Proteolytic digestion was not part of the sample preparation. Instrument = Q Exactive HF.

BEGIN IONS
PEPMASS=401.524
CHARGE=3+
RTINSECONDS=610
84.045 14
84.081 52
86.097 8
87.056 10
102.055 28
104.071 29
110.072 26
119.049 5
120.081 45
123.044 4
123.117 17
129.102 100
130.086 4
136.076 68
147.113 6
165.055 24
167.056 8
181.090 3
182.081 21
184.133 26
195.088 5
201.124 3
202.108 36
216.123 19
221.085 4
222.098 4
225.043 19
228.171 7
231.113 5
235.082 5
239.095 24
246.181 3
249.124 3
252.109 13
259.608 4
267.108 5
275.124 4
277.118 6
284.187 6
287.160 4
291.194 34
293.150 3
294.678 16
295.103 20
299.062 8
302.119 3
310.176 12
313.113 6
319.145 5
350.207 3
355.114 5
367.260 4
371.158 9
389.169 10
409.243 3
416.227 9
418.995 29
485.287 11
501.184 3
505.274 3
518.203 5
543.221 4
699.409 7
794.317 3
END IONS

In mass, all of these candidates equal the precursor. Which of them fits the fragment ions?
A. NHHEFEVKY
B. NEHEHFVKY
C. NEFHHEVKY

NHHEFEVKY, candidate A.

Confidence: 99%
Ion assignments:
| m/z | ion |
|---|---|
| 84.045 | imm(E-18) |
| 84.081 | imm(K-17) |
| 87.056 | a1 |
| 102.055 | imm(E) |
| 110.072 | imm(H) |
| 120.081 | imm(F) |
| 136.076 | imm(Y) |
| 182.081 | y1 |
| 195.088 | b3^2 |
| 235.082 | b2-17 |
| 252.109 | b2 |
| 259.608 | b4^2 |
| 293.150 | y2-17 |
| 310.176 | y2 |
| 371.158 | b3-18 |
| 389.169 | b3 |
| 409.243 | y3 |
| 501.184 | b4-17 |
| 543.221 | HEFE internal |
| 794.317 | b6 |